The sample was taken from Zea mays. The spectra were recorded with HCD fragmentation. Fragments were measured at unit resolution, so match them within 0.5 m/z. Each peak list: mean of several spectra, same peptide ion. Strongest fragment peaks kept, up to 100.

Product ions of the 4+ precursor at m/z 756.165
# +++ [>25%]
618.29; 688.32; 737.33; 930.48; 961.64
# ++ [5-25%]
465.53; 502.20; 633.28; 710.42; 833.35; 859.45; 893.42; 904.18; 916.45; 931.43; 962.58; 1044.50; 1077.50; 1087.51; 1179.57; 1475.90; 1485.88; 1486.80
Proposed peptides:
* VVM(ox)ATDLLALTALRPPGEIGADIAVGSAQR, probability 0.60
Assignments: 688.32 (y7) | 930.48 (b9) | 904.18 (y18^2+) | 916.45 (y9) | 859.45 (b8) | 1044.50 (y11) | 931.43 (b9 M+1) | 633.28 (b6)